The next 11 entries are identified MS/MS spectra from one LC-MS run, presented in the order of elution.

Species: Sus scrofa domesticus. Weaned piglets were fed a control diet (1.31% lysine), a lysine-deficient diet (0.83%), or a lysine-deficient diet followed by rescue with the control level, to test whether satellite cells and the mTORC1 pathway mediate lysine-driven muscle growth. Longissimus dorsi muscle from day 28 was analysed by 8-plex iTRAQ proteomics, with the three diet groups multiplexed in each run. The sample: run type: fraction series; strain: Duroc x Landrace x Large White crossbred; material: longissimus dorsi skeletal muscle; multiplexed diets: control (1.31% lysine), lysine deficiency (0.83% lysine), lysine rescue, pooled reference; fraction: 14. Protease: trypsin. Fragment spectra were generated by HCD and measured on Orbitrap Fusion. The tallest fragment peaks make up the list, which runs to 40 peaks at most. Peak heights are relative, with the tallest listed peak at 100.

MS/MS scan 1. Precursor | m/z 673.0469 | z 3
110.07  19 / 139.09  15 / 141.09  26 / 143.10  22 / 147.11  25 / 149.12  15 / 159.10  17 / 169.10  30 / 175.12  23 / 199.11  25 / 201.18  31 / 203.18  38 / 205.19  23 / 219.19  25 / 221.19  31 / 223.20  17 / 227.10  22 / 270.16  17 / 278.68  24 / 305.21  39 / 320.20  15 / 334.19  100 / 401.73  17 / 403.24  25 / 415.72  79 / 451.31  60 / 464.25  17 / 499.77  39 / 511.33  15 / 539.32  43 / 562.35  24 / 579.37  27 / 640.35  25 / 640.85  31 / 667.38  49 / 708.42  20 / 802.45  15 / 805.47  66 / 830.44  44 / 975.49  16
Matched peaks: {"y1": 451.31, "y2": 579.37, "y3": 708.42, "y4": 805.47, "y4^2": 403.24, "b2": 539.32, "b2^2": 270.16, "b3": 667.38, "b3^2": 334.19, "b4": 830.44, "b4^2": 415.72, "b5^2": 464.25, "b6^2": 499.77, "y2-17": 562.35, "a2": 511.33, "a4": 802.45, "internal-PA": 169.10, "internal-TP": 199.11, "internal-PE": 227.10, "imm H": 110.07}
Peptide: [+304.2054]-PHQYPALTPEQK[+304.2054]
Chance of being right: 99%
PTMs: an iTRAQ 8-plex tag on the N-terminus and an iTRAQ 8-plex tag on K12; Calculated monoisotopic mass: 2016.1254 Da; Precursor error: -3.2 ppm; Intensity explained: 61%; Observed mass: 2016.119 Da

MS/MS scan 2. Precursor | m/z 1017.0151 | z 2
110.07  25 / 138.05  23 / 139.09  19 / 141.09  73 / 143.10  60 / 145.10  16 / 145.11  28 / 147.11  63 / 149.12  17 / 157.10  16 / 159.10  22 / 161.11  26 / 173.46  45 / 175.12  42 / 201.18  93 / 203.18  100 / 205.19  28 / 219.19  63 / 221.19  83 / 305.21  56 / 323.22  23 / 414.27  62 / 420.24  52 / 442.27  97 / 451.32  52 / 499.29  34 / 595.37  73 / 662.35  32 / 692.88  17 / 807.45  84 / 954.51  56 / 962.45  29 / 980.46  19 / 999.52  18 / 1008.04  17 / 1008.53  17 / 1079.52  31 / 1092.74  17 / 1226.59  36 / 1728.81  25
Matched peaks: {"y1": 451.32, "y3": 595.37, "y5": 807.45, "y6": 954.51, "b1": 442.27, "b2": 499.29, "b3": 662.35, "b6": 980.46, "b7": 1079.52, "b8": 1226.59, "b6-18": 962.45, "a1": 414.27, "imm H": 110.07}
Peptide: [+304.2054]-HGYGC[+57.0215]TVFPDGSK[+304.2054]
Chance of being right: 99%
PTMs: an iTRAQ 8-plex tag on the N-terminus, carbamidomethylation on C5 and an iTRAQ 8-plex tag on K13; Calculated monoisotopic mass: 2032.0298 Da; Precursor error: -6.9 ppm; Intensity explained: 37%; Observed mass: 2032.016 Da

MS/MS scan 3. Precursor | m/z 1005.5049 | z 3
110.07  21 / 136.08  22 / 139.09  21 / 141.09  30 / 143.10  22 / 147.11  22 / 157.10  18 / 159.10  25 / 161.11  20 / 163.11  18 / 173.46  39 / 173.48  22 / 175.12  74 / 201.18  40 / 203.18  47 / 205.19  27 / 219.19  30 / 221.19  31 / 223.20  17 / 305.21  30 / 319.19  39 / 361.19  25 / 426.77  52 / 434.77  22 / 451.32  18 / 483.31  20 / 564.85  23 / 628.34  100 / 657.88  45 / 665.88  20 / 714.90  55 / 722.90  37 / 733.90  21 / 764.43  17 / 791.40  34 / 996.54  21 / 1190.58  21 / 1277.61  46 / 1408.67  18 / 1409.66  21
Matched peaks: {"y1": 175.12, "y3": 361.19, "y6": 628.34, "y7": 791.40, "b2^2": 426.77, "b3^2": 483.31, "b4^2": 564.85, "y12-64": 1190.58, "y13-64": 1277.61, "imm Y": 136.08}
Peptide: [+304.2054]-K[+304.2054]DLYANNVM[+15.9949]SGGTTM[+15.9949]YPGIADR
Chance of being right: 90%
PTMs: an iTRAQ 8-plex tag on the N-terminus, an iTRAQ 8-plex tag on K1, oxidation on M9 and oxidation on M15; Calculated monoisotopic mass: 3013.5099 Da; Precursor error: -5.6 ppm; Intensity explained: 34%; Observed mass: 3013.493 Da

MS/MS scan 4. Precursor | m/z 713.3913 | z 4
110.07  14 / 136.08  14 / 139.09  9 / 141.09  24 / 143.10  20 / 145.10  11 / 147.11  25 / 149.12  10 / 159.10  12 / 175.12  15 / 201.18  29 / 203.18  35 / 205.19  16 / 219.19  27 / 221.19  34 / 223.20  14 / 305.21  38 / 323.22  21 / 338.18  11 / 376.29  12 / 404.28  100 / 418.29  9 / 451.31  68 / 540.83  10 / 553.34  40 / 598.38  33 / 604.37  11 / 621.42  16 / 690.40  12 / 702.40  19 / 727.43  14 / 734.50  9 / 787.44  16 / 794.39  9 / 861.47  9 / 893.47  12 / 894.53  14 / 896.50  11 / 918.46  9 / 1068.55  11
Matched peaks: {"y1": 451.31, "y2": 598.38, "y3": 727.43, "b1": 404.28, "b5^2": 553.34, "b9^2": 787.44, "b11^2": 896.50, "a1": 376.29, "internal-PDGK[+304.2054]": 702.40}
Peptide: [+304.2054]-VPDGK[+304.2054]PENQFAFNAEFK[+304.2054]
Chance of being right: 90%
PTMs: an iTRAQ 8-plex tag on the N-terminus, an iTRAQ 8-plex tag on K5 and an iTRAQ 8-plex tag on K17; Calculated monoisotopic mass: 2849.5480 Da; Precursor error: -4.2 ppm; Intensity explained: 38%; Observed mass: 2849.536 Da

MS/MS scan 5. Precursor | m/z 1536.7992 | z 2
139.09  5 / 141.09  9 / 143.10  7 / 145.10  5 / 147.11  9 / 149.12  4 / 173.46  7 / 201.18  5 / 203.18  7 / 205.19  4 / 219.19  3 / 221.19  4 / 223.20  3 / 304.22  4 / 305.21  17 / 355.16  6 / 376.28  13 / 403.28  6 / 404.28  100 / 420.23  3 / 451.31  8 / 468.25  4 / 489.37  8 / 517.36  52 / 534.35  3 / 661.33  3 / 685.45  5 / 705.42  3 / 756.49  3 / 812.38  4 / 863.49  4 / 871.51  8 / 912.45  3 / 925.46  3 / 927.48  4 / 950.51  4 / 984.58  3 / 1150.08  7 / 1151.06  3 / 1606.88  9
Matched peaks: {"y1": 451.31, "y6": 927.48, "b1": 404.28, "b2": 517.36, "b4": 685.45, "b5": 756.49, "b6": 871.51, "b7": 984.58, "y2-64": 534.35, "y4-64": 705.42, "y6-64": 863.49, "y7-64": 950.51, "a1": 376.28, "a2": 489.37, "internal-PAAD": 355.16}
Peptide: [+304.2054]-VIPAADLSEQISTAGTEASGTGNM[+15.9949]K[+304.2054]
Chance of being right: 90%
PTMs: an iTRAQ 8-plex tag on the N-terminus, oxidation on M24 and an iTRAQ 8-plex tag on K25; Calculated monoisotopic mass: 3071.5906 Da; Precursor error: -2.2 ppm; Intensity explained: 62%; Observed mass: 3071.584 Da

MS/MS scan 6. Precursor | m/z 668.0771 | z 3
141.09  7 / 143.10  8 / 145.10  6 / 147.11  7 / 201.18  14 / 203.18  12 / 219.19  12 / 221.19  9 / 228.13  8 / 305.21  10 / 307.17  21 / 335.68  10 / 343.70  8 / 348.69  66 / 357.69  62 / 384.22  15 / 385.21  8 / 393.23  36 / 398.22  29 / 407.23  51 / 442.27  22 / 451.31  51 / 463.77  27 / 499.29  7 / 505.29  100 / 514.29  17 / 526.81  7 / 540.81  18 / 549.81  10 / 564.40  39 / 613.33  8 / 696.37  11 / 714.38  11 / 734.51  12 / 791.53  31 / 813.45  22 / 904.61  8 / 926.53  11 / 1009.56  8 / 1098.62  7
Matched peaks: {"y1": 451.31, "y2": 564.40, "y4": 734.51, "y5": 791.53, "y6": 904.61, "b1": 442.27, "b2": 499.29, "b3": 613.33, "b3^2": 307.17, "b4": 714.38, "b4^2": 357.69, "b5": 813.45, "b5^2": 407.23, "b6": 926.53, "b6^2": 463.77, "b7^2": 514.29, "b8": 1098.62, "b8^2": 549.81, "b4-18": 696.37, "b4-18^2": 348.69, "b5-18^2": 398.22, "b7-18": 1009.56, "b7-18^2": 505.29, "b8-18^2": 540.81, "internal-LGG": 228.13}
Peptide: [+304.2054]-HGNTVLTALGGILK[+304.2054]
Chance of being right: 99%
PTMs: an iTRAQ 8-plex tag on the N-terminus and an iTRAQ 8-plex tag on K14; Calculated monoisotopic mass: 2001.2196 Da; Precursor error: -5.1 ppm; Intensity explained: 80%; Observed mass: 2001.209 Da

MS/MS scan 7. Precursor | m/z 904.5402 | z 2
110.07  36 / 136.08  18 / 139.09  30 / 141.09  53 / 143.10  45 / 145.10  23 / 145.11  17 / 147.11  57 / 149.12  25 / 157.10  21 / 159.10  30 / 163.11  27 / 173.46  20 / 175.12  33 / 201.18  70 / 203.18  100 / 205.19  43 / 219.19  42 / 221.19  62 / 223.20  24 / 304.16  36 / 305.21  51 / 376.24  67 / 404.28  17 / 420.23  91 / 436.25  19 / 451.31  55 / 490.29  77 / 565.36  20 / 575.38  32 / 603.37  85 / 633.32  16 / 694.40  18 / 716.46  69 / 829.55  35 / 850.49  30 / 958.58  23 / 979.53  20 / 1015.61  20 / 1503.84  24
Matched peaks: {"y1": 451.31, "y2": 565.36, "y3": 694.40, "y5": 850.49, "y6": 979.53, "b1": 376.24, "b2": 490.29, "b3": 603.37, "b4": 716.46, "b5": 829.55, "b6": 958.58, "b7": 1015.61, "a3": 575.38}
Peptide: [+304.2054]-ANLLLEGVENK[+304.2054]
Chance of being right: 99%
PTMs: an iTRAQ 8-plex tag on the N-terminus and an iTRAQ 8-plex tag on K11; Calculated monoisotopic mass: 1807.0665 Da; Precursor error: -0.3 ppm; Intensity explained: 35%; Protein's organism: Sus scrofa; Observed mass: 1807.066 Da

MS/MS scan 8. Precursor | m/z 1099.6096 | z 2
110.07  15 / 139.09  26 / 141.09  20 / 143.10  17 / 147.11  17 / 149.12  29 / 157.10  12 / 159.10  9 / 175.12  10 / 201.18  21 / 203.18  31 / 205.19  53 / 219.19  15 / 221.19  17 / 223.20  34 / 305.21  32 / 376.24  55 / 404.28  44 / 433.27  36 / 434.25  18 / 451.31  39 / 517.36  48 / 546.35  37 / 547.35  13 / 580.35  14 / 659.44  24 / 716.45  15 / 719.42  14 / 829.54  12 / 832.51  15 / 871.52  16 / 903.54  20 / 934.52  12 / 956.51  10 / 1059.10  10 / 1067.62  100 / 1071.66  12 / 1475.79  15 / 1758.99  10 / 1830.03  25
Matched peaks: {"y1": 451.31, "y2": 580.35, "b1": 376.24, "b2": 433.27, "b3": 546.35, "b4": 659.44, "b5": 716.45, "b6": 829.54, "b8": 1071.66, "y5-64": 934.52, "y10-64": 1475.79, "precursor-64^2": 1067.62}
Peptide: [+304.2054]-AGLLGLLEEM[+15.9949]RDEK[+304.2054]
Chance of being right: 99%
PTMs: an iTRAQ 8-plex tag on the N-terminus, oxidation on M10 and an iTRAQ 8-plex tag on K14; Calculated monoisotopic mass: 2197.2238 Da; Precursor error: -8.7 ppm; Intensity explained: 38%; Observed mass: 2197.205 Da

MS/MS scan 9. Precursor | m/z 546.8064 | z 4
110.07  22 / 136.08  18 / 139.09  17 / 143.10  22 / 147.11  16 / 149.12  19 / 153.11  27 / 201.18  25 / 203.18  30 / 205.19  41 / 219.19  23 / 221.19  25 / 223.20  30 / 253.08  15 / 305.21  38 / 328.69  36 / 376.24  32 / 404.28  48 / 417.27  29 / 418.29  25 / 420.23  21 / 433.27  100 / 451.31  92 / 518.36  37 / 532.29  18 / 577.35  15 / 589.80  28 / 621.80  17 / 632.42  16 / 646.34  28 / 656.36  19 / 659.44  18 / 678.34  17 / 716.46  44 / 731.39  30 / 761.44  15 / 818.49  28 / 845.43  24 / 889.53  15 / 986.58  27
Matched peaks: {"y1": 451.31, "y7^2": 621.80, "y8^2": 678.34, "b1": 376.24, "b2": 433.27, "b4": 659.44, "b5": 716.46, "y7-64^2": 589.80, "y8-64^2": 646.34, "a3": 518.36}
Peptide: [+304.2054]-AGLLGLLEEM[+15.9949]RDDK[+304.2054]
Chance of being right: 90%
PTMs: an iTRAQ 8-plex tag on the N-terminus, oxidation on M10 and an iTRAQ 8-plex tag on K14; Calculated monoisotopic mass: 2183.2081 Da; Precursor error: -5.3 ppm; Intensity explained: 36%; Observed mass: 2183.196 Da

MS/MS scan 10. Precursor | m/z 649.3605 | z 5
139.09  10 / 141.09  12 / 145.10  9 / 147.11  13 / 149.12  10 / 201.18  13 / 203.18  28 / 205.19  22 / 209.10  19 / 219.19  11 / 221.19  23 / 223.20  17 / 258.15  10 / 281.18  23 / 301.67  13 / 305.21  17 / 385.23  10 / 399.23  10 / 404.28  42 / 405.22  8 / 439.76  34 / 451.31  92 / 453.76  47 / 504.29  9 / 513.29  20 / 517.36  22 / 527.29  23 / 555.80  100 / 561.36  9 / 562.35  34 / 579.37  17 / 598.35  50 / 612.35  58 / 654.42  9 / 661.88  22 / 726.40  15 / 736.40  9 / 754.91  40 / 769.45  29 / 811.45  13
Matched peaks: {"y1": 451.31, "y2": 579.37, "b1": 404.28, "b2": 517.36, "b3": 654.42, "b4": 769.45, "b4^2": 385.23, "b5^2": 453.76, "b6^2": 527.29, "b7^2": 555.80, "b8^2": 612.35, "b9^2": 661.88, "b10^2": 726.40, "b11^2": 754.91, "b12^2": 811.45, "b17^3": 736.40, "y2-18": 561.36, "y2-17": 562.35, "internal-HA": 209.10}
Peptide: [+304.2054]-VIHDHFGIVEGLM[+15.9949]TTVHAITATQK[+304.2054]
Chance of being right: 99%
PTMs: an iTRAQ 8-plex tag on the N-terminus, oxidation on M13 and an iTRAQ 8-plex tag on K24; Calculated monoisotopic mass: 3241.7743 Da; Precursor error: -2.5 ppm; Intensity explained: 63%; Observed mass: 3241.766 Da

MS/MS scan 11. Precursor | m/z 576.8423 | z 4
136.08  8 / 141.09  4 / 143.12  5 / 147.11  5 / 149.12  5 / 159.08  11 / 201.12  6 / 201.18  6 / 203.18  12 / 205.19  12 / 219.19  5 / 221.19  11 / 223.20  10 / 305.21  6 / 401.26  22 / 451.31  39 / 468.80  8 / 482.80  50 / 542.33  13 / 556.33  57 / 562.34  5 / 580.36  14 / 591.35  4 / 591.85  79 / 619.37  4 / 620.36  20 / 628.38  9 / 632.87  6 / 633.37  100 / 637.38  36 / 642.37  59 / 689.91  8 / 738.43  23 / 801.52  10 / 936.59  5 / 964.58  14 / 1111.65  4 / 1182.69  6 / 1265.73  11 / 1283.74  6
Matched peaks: {"y1": 451.31, "y2": 580.36, "y3": 637.38, "y4": 738.43, "b4": 801.52, "b4^2": 401.26, "b5": 964.58, "b5^2": 482.80, "b6": 1111.65, "b6^2": 556.33, "b7": 1182.69, "b7^2": 591.85, "b8": 1283.74, "b8^2": 642.37, "y2-18": 562.34, "y3-18": 619.37, "b8-18": 1265.73, "b8-18^2": 633.37, "b9-18^2": 689.91, "a5": 936.59, "internal-TG": 159.08, "internal-VT": 201.12, "imm Y": 136.08}
Peptide: [+304.2054]-RVIQYFATIAVTGEK[+304.2054]
Chance of being right: 99%
PTMs: an iTRAQ 8-plex tag on the N-terminus and an iTRAQ 8-plex tag on K15; Calculated monoisotopic mass: 2303.3463 Da; Precursor error: -2.7 ppm; Intensity explained: 81%; Observed mass: 2303.340 Da